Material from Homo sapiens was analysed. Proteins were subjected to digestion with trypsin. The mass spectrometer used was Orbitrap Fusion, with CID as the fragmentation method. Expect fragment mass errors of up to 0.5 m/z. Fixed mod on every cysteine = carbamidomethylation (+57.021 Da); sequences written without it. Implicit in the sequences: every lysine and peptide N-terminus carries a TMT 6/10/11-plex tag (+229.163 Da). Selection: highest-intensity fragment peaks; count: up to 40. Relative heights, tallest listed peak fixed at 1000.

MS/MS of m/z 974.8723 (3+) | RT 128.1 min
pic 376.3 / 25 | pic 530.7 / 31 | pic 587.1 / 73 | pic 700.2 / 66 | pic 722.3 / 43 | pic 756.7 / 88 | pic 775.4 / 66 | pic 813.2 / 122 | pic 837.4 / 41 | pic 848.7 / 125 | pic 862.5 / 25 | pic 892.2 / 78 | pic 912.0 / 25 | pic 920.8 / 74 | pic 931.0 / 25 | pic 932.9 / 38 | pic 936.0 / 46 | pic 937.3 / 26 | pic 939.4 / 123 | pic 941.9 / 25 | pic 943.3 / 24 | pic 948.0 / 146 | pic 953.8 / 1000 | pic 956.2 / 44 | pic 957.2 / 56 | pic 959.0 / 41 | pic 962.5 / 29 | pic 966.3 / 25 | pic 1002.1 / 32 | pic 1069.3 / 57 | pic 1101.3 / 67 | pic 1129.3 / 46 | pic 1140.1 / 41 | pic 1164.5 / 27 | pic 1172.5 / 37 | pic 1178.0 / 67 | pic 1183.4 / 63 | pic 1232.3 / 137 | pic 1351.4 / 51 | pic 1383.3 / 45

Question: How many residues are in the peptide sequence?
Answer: 21 residues in total.

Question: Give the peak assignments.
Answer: 848.7 b12++ | 813.2 b11++ | 756.7 b10++ | 892.2 b13++ | 920.8 b14++ | 587.1 b7++ | 1101.3 b17++ | 722.3 y4 | 837.4 y5 | 1172.5 b7 | 376.3 y1

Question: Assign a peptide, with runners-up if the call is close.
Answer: GQTEGKIPELLASGM[+15.9949]VDNMTK
Estimated probability: 0.98
Alternative assignments: none

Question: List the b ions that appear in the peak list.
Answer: b7, b10, b11, b12, b13, b14 and b17.

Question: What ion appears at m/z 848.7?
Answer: The ion b12++ gives the peak at m/z 848.7; it corresponds to the first 12 residues (GQTEGKIPELLA), charge 2+.